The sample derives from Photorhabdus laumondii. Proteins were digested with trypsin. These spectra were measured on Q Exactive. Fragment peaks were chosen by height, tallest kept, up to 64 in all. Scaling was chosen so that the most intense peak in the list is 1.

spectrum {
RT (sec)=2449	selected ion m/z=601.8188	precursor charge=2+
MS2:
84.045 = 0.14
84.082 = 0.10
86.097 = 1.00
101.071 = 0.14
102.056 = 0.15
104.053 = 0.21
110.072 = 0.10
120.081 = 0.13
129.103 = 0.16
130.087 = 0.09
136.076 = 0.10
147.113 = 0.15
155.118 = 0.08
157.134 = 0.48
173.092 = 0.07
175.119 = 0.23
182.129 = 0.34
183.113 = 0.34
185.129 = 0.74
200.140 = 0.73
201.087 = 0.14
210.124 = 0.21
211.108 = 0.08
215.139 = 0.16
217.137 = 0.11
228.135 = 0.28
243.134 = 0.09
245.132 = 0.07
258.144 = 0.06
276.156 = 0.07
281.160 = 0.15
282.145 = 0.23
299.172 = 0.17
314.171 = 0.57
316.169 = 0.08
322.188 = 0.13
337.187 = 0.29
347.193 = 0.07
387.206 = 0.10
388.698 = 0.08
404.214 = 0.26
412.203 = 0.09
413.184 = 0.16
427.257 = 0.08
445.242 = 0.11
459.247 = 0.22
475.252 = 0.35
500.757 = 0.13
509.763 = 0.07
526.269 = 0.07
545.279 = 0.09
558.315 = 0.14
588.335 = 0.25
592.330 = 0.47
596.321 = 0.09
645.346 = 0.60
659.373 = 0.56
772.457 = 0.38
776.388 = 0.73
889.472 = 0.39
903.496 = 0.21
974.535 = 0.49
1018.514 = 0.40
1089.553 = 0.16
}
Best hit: LAELMSVHFR, probability 90%
Monoisotopic mass: 1201.6278 Da; Precursor mass error: -3.9 ppm; Cleavages seen: 7 of 9; Protein: Dihydrolipoamide acetyltransferase component of pyruvate dehydrogenase complex (GPY51_15775, A0A6L9JTY4); Position in protein: 449-458; Species: Photorhabdus laumondii; Precursor neutral mass: 1201.623 Da; Order not fixed by the main ion series: M5-V7
Explained peaks: 84.045 = imm E-18; 86.097 = imm L/I; 102.056 = imm E; 104.053 = imm M; 110.072 = imm H; 120.081 = imm F; 157.134 = a(2); 173.092 = AE-28 internal; 175.119 = y(1); 185.129 = b(2); 201.087 = AE internal; 215.139 = EL-28 internal; 217.137 = LM-28 internal; 243.134 = EL internal; 245.132 = LM internal; 314.171 = b(3); 322.188 = y(2); 388.698 = y(6)^2; 427.257 = b(4); 445.242 = y(7)^2; 459.247 = y(3); 500.757 = y(8)-18^2; 509.763 = y(8)^2; 545.279 = y(9)^2; 776.388 = y(6); 889.472 = y(7); 1018.514 = y(8); 1089.553 = y(9)
Probable second peptide in the scan: QVAMLAIAGAEK, 2+, precursor 601.33. Ions: 147.113 = y(1); 228.135 = b(2); 276.156 = y(2); 299.172 = b(3); 347.193 = y(3); 404.214 = y(4); 475.252 = y(5); 588.335 = y(6); 659.373 = y(7); 772.457 = y(8); 903.496 = y(9); 974.535 = y(10)